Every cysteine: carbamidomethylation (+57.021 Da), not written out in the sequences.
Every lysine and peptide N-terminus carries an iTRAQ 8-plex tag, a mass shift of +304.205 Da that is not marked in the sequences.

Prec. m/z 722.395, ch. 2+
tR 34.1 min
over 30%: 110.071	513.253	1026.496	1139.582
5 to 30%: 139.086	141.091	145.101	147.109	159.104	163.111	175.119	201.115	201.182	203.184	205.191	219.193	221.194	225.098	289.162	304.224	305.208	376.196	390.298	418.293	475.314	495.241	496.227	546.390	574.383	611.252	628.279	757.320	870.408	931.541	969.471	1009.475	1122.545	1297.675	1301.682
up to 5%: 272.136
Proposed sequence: LGVIEDHSNR (confidence 99%)
Mods: only the fixed ones
Molecular formula: C54[13C]7H102N19[15N]O20
Bond coverage: 9 of 9
Protein match: Endoplasmin (HSP90B1, A0A452E1J7)
Measured neutral mass: 1442.775 Da
Stretches of unproven order: none
Annotation: 110.071 -> H immonium | 175.119 -> y1 | 225.098 -> HS internal | 272.136 -> y2-17 | 289.162 -> y2 | 376.196 -> y3 | 390.298 -> a1 | 418.293 -> b1 | 475.314 -> b2 | 495.241 -> y4-18 | 496.227 -> y4-17 | 513.253 -> y4 | 546.390 -> a3 | 574.383 -> b3 | 611.252 -> y5-17 | 628.279 -> y5 | 757.320 -> y6 | 870.408 -> y7 | 931.541 -> b6 | 969.471 -> y8 | 1009.475 -> y9-17 | 1026.496 -> y9

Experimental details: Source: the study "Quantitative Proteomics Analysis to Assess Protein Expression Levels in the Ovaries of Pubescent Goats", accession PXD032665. The origin of the sample is Capra hircus. Enzyme used for proteolysis: trypsin. Instrument for these spectra: Q Exactive HF.